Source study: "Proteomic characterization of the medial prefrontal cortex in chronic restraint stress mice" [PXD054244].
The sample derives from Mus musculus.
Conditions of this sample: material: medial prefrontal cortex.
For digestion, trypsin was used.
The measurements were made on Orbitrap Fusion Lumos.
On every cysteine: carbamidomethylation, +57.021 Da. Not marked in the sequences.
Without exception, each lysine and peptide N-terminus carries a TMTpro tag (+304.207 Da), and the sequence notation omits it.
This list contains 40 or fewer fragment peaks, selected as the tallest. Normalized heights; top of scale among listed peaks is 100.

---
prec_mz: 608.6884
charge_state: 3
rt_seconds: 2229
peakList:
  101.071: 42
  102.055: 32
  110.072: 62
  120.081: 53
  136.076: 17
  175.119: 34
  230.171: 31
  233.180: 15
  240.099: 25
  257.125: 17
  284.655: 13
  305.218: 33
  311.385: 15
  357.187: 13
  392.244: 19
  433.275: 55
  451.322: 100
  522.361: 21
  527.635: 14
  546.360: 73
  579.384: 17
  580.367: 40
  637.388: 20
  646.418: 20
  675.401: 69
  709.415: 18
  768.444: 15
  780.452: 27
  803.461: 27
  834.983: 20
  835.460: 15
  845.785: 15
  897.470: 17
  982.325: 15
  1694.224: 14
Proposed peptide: GALEQQLAEEK
Chance of being right: 0.99
Modified residues: only the fixed ones
Formula: C67[13C]14H136N16[15N]4O26
Theoretical neutral mass: 1823.0286 Da
Precursor mass error: +8.1 ppm
Bond coverage: 8 of 10
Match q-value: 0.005
Source protein: E3 ubiquitin-protein ligase RNF10 (Rnf10, Q3UIW5)
Position in protein: 350-360
Neutral mass: 1823.043 Da
Annotated peaks: y1+ = 451.322, b3+ = 546.360, b4+ = 675.401, b2+ = 433.275, Q immonium = 101.071, y2+ = 580.367, cleaved tag = 305.218, E immonium = 102.055, b5+ = 803.461, y4+ = 780.452, y3+ = 709.415